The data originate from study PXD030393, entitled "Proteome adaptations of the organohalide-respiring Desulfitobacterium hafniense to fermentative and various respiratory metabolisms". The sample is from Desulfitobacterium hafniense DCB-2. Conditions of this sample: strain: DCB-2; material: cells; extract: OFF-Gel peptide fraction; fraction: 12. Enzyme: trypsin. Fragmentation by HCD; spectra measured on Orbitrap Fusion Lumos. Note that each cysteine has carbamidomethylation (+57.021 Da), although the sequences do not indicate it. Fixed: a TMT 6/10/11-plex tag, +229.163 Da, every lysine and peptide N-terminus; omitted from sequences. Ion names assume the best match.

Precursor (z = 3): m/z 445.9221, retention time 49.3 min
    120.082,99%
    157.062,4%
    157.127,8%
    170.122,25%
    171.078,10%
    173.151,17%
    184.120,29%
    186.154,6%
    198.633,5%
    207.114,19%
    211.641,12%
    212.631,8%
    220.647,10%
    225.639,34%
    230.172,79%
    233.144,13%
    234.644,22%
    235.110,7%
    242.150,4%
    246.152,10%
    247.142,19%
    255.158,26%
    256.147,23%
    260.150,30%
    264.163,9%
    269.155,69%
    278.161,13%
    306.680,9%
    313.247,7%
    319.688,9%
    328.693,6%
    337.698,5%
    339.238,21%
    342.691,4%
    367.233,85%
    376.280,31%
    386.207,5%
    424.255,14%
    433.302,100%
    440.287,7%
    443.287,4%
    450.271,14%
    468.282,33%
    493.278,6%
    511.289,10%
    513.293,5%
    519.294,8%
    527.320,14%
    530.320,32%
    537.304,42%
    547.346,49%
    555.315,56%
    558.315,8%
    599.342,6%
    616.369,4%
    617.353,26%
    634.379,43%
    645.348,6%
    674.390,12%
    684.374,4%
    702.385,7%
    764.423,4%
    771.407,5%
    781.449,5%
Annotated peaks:
376.280,y1
433.302,y2
547.346,y3
634.379,y4
781.449,y5
367.233,b1
184.120,b1 2+
468.282,b2
234.644,b2 2+
555.315,b3
278.161,b3 2+
702.385,b4
530.320,y3-NH3
616.369,y4-H2O
617.353,y4-NH3
764.423,y5-NH3
450.271,b2-H2O
225.639,b2-H2O 2+
537.304,b3-H2O
269.155,b3-H2O 2+
684.374,b4-H2O
342.691,b4-H2O 2+
771.407,b5-H2O
386.207,b5-H2O 2+
339.238,a1
440.287,a2
527.320,a3
674.390,a4
207.114,internal SF-CO
235.110,internal SF
120.082,immonium F
230.172,tag ion
Best candidate: HTSFSNGK (99%)
Modified residues: only the fixed ones
Molecular formula: C53[13C]8H96N14[15N]2O17
Theoretical neutral mass: 1334.7348 Da
Mass error: +7.2 ppm
Explained intensity: 74%
Backbone bonds with an ion: 7 of 7
Source protein: Nitrate reductase (napA, B8G227)
Location: 291-298
Measured neutral mass: 1334.744 Da